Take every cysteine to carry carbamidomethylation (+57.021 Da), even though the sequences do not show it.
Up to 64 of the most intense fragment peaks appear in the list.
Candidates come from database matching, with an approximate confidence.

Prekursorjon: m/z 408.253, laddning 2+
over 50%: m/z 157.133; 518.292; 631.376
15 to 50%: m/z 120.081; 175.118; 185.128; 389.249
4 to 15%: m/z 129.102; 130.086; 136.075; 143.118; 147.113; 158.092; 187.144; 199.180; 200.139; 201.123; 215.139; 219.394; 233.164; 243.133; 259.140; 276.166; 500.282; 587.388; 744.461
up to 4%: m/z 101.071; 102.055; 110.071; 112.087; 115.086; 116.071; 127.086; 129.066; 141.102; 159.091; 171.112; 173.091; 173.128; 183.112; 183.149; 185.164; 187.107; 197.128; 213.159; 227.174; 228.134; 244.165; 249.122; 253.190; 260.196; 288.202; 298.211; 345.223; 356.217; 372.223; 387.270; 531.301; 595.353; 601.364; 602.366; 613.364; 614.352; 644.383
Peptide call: AILQ[Deamidated]KNK
Confidence: 95%
Mods: deamidation on Q4
Formula: C36H66N10O11
Calculated monoisotopic mass: 814.4913 Da
Matched intensity: 67%
Bonds covered: 5 of 6
Fragment assignments: 129.102 -> y1-H2O, 130.086 -> y1-NH3, 147.113 -> y1, 157.133 -> a2, 185.128 -> b2, 199.180 -> IL-CO internal, 215.139 -> LQ[Deamidated]-CO internal, 227.174 -> IL internal, 243.133 -> LQ[Deamidated] internal, 298.211 -> b3, 356.217 -> ILQ[Deamidated] internal, 372.223 -> y3-NH3, 389.249 -> y3, 500.282 -> y4-H2O, 518.292 -> y4, 614.352 -> y5-NH3, 631.376 -> y5, 744.461 -> y6

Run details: Sample conditions: organism: Homo sapiens; material: ancient dental calculus; protein fraction: insoluble (GuHCl). The protein sample was treated with trypsin for digestion.